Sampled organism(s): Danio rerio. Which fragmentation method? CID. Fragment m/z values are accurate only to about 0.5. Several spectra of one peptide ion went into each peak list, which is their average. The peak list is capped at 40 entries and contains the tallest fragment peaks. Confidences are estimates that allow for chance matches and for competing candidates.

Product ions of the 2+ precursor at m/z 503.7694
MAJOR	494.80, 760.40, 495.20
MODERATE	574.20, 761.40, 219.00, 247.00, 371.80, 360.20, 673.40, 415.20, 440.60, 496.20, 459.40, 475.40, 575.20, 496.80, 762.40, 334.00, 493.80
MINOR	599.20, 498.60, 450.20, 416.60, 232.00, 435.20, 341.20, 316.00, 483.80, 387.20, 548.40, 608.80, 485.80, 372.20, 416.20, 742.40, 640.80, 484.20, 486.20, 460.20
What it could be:
1. VFSVDVQGR: 0.99
Modified residues: none; Source protein: Mitochondrial amidoxime-reducing component 1 (mtarc1, Q58EJ9); Location: 142-150; Protein's organism: Danio rerio; Order not shown by the fragments: V1-F2, G8-R9
Annotated peaks:
- 219.00: a2
- 232.00: y2
- 247.00: b2
- 316.00: b3-H2O
- 334.00: b3
- 360.20: y3
- 371.80: y7-H2O(2+)
- 415.20: b4-H2O
- 494.80: precursor-H2O(2+)
- 548.40: b5
- 574.20: y5
- 575.20: y5 iso1
- 673.40: y6
- 742.40: y7-H2O
- 760.40: y7
- 761.40: y7 iso1